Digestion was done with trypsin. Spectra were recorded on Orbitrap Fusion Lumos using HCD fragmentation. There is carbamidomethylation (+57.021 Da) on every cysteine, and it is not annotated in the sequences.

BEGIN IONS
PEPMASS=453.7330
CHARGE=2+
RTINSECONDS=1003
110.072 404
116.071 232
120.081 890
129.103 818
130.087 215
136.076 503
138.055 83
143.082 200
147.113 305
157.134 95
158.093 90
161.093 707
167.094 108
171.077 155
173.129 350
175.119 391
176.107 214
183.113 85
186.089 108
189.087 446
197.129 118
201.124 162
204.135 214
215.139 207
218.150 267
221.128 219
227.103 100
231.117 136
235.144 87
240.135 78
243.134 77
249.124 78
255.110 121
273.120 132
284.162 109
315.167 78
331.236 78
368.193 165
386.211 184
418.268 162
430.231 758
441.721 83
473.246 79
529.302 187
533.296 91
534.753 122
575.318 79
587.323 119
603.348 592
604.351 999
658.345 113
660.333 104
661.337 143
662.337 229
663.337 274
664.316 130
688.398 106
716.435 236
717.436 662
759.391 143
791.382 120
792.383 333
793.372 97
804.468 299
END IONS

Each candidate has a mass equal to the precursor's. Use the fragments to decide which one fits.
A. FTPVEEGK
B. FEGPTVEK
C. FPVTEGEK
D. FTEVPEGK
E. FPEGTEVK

Candidate D, FTEVPEGK. Matched b and y ions stand at 5 for A, 2 for B, 3 for C, 7 for D and 4 for E.

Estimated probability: 0.99
Labelled peaks:
imm. F 120.081
y1-H2O 129.103
y1-NH3 130.087
y1 147.113
y2 204.135
a2 221.128
b2-H2O 231.117
b2 249.124
y3-H2O 315.167
y4 430.231
y5 529.302
y6 658.345
y7 759.391
Probable second peptide in the scan: TSLGQSIAK [z=2] - b2 189.087, y2 218.150, y3 331.236, y4 418.268, y6 603.348, y7 716.435